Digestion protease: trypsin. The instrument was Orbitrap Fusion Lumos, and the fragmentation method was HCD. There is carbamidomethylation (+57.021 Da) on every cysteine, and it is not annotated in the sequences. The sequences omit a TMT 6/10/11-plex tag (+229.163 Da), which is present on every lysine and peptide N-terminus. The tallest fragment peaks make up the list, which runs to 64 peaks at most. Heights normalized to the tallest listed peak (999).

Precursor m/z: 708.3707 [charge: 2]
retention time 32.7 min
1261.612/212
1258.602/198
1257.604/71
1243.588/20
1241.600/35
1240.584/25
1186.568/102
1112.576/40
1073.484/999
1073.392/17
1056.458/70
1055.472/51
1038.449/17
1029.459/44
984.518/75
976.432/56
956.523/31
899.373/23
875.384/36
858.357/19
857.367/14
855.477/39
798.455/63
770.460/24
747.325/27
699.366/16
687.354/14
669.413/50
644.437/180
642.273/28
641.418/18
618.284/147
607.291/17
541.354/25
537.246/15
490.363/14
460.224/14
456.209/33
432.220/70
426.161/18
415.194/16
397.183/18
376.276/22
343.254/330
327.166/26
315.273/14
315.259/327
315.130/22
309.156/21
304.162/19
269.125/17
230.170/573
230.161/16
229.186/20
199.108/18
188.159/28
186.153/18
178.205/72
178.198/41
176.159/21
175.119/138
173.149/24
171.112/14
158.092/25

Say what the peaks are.
- y1-NH3, 158.092
- int. PT-CO, 171.112
- y1, 175.119
- int. PT, 199.108
- intact tag, 230.170
- y2, 304.162
- int. PTQ-H2O, 309.156
- int. QEG, 315.130
- a1, 315.259
- int. PTQ, 327.166
- b1, 343.254
- y3-NH3, 415.194
- y3, 432.220
- int. PTQE, 456.209
- y9^2+, 537.246
- b3, 541.354
- y5, 618.284
- a4, 641.418
- int. PTQEGE, 642.273
- b4, 669.413
- parent-H2O^2+, 699.366
- y6, 747.325
- a5, 770.460
- b5, 798.455
- b6, 855.477
- y7-H2O, 857.367
- y7-NH3, 858.357
- y7, 875.384
- a7, 956.523
- y8, 976.432
- b7, 984.518
- y9-H2O, 1055.472
- y9-NH3, 1056.458
- y9, 1073.484
- b8, 1112.576

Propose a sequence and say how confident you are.
LPTQEGEQER (confidence 99%)

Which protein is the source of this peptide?
Solute carrier family 35 member F6 (Slc35f6, Q8VE96), residues 350 to 359.

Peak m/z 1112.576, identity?
m/z 1112.576 is identified as b8, representing the first 8 residues (LPTQEGEQ), charge 1+.

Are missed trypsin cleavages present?
Missed sites: 0.